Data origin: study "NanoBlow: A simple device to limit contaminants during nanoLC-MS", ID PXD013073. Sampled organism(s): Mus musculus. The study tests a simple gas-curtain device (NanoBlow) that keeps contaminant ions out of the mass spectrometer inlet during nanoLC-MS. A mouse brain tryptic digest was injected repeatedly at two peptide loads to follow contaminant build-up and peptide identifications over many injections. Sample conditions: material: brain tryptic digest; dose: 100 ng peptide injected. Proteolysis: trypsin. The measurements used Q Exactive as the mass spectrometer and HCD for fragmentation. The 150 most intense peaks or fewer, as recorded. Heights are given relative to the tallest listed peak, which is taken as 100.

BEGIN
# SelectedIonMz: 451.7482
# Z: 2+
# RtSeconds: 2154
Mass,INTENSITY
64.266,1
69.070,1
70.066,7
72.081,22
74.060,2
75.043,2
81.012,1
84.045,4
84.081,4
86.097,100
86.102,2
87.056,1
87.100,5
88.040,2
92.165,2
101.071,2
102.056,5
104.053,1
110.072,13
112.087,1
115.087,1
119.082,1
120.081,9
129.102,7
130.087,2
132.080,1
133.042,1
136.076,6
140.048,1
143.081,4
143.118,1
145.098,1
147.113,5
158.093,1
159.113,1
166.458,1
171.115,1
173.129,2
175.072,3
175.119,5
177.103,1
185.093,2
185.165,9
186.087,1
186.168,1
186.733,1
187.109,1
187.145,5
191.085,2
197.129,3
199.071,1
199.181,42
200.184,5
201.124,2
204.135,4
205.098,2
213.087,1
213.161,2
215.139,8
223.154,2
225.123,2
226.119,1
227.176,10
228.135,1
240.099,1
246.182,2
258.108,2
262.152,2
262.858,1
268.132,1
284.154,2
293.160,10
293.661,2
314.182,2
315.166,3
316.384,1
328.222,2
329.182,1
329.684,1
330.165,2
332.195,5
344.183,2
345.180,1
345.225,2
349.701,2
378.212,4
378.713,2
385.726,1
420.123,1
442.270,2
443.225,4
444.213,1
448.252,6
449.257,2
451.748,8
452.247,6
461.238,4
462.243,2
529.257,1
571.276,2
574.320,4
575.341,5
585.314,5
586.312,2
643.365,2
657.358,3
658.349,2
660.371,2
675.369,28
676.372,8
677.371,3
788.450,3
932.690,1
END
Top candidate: SLQIEGQK, 90%
Mods: none; Mass error: -5.6 ppm; Intensity explained: 33%; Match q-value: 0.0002; Protein match: Rho GTPase-activating protein 20 (Arhgap20, Q6IFT4); Location: 891-898; Observed mass: 901.482 Da; Order not fixed by the main ion series: S1-L2, G6-Q7
Identified fragments:
147.113  y1
332.195  y3
461.238  y4
574.320  y5
201.124  b2
329.182  b3
442.270  b4
129.102  y1-H2O
130.087  y1-NH3
314.182  y3-H2O
315.166  y3-NH3
443.225  y4-H2O
444.213  y4-NH3
173.129  a2
84.045  imm(E-H2O)
84.081  imm(K-NH3)
86.097  imm(L/I)
101.071  imm(Q)
102.056  imm(E)
87.100  imm(L/I) M+1
462.243  y4 M+1